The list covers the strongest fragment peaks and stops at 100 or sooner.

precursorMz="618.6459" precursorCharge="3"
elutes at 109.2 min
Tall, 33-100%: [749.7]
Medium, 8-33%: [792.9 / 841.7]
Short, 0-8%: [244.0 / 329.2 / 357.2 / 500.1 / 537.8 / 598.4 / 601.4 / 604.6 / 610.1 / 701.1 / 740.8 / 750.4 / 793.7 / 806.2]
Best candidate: [Carbamyl]-EALPGTIRGDYGMFVGK, probability 40%
Measured neutral mass: 1852.916 Da
Identified fragments: 749.7 is y14^2+, 841.7 is y16^2+, 357.2 is b3, 244.0 is b2, 806.2 is y15^2+, 500.1 is y14^3+, 537.8 is y15^3+

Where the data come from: Sample source (organism): Bacillus subtilis subsp. subtilis str. 168. Recorded for this sample: strain: 168 trp+; material: cells; extract: Lys-C digest; method: LTQ Orbitrap Elite, CID. Fragmentation was done with CID. Low-resolution MS/MS; allow 0.5 m/z on fragment masses.